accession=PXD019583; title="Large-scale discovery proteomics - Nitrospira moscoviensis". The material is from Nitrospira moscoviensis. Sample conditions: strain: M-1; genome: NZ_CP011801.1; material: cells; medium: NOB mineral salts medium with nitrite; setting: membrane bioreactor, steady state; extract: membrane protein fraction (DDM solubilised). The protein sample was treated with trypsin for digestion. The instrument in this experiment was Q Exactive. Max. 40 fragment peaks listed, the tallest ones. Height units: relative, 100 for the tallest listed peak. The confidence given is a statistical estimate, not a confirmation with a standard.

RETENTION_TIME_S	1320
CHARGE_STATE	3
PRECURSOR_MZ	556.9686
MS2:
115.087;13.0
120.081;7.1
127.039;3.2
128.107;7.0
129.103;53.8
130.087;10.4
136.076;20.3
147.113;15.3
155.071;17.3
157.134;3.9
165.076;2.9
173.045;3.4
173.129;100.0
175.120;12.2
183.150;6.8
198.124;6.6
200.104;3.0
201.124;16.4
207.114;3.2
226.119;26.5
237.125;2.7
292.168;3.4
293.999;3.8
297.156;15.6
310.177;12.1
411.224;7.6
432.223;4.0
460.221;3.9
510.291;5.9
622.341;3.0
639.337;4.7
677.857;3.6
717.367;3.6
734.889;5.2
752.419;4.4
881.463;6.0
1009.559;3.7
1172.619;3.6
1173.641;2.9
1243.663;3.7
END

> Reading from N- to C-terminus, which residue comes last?
Lysine, i.e. K.

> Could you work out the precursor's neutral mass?
(m/z − 1.00728) × 3 = 1667.884 Da.

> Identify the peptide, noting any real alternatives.
1. TVPQAYKELEVTYK (99%)

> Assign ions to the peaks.
y1-18 (129.103), y1-17 (130.087), immonium Y (136.076), y1 (147.113), a2 (173.129), internal-PQ-28 (198.124), internal-QA (200.104), b2 (201.124), internal-PQ (226.119), y2-18 (292.168), internal-PQA (297.156), y2 (310.177), y3 (411.224), internal-PQAY (460.221), y4 (510.291), y5 (639.337), y12^2 (734.889), y6 (752.419), y7 (881.463), y8 (1009.559), y9 (1172.619), y10 (1243.663)

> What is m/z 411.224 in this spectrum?
Peak at m/z 411.224, assigned y3: the last 3 residues (TYK), charge 1+.

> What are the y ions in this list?
y1, y2, y3, y4, y5, y6, y7, y8, y9, y10 and y12.